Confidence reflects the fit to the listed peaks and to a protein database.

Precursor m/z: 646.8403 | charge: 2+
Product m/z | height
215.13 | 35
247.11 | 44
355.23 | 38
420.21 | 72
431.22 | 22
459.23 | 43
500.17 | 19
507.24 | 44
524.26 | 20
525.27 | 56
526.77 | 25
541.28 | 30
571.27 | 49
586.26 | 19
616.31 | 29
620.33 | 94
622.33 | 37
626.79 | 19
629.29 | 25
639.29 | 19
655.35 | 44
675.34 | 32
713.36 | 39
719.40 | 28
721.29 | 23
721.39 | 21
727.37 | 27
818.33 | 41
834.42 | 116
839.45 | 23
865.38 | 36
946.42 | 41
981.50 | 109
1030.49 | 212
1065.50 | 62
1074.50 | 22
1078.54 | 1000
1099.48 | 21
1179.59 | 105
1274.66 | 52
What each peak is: 420.21 -> y4, 507.24 -> y5 +S, 620.33 -> y6 +L, 719.40 -> y7 +V, 834.42 -> y8 +D, 981.50 -> y9 +F, 1078.54 -> y10 +P, 1179.59 -> y11 +T, 215.13 -> b2 +LT, 655.35 -> b6-H2O
Proposed peptide: LTPFDVLSGTSR (firm, 99%)
Molecular formula: C57H93N15O19; Calculated mass: 1291.6772 Da; Error: -8.6 ppm; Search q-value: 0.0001; Protein: Peptidase M20 dimerisation domain-containing protein (PDIGIT_LOCUS3842, A0A9W4U9T8); Protein positions: 482-493; Protein's organism: Periconia digitata; Neutral mass: 1291.666 Da

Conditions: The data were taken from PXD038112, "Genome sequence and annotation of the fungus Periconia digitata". The sample comes from Periconia digitata. Sample details: strain: Y3 (CNCM I-4278); material: mycelium. Proteolysis: trypsin. Spectrometer: timsTOF Pro.